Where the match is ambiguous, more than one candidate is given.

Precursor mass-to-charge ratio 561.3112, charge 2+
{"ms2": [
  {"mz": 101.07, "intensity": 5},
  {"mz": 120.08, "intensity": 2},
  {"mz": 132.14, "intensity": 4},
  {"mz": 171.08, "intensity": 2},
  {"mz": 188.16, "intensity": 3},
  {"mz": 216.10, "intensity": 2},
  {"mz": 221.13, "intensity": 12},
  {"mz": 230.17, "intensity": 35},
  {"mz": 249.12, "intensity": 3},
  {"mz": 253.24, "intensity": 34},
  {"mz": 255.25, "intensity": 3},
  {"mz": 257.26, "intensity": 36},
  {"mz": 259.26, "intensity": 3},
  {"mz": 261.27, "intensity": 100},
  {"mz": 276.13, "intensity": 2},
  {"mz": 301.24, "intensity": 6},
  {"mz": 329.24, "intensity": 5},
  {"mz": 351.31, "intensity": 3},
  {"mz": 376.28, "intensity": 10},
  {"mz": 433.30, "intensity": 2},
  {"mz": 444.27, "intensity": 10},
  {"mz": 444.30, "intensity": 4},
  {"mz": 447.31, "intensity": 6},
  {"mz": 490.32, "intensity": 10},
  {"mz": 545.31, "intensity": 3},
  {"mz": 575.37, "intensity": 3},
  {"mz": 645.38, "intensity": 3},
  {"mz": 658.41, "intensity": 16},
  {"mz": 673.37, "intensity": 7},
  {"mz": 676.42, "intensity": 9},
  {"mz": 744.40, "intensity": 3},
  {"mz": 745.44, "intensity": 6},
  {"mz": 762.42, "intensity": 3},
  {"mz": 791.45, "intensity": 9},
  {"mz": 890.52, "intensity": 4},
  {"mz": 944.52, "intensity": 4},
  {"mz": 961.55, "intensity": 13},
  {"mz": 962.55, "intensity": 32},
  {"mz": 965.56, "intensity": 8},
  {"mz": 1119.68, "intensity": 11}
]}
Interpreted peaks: immonium Q at 101.07; immonium F at 120.08; a2+ at 221.13; tag ion at 230.17; b2+ at 249.12; y1+ at 376.28; y2+ at 433.30; y3+ at 490.32; y5+ at 658.41; y6+ at 745.44
Best hit: TFQSPAGGK[+229.1629] [90%]
Calculated mass: 1120.6080 Da | Intensity explained: 23% | Bonds covered: 6 of 8 | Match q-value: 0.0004 | Protein match: Nucleolin (MGAL_10B047439, A0A8B6EPX2) | Location: 403-411 | Species: Mytilus galloprovincialis | Measured neutral mass: 1120.608 Da

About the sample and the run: The sample originates from Mytilus galloprovincialis. Recorded for this sample: run type: fraction series; material: gills; mixed conditions: control, solvent control (acetone) and TDCPP 10 µg/L at 7 and 28 days; extract: high pH reversed-phase peptide fraction; fraction: fraction 4. Protease: trypsin. The spectra were recorded on LTQ Orbitrap Elite.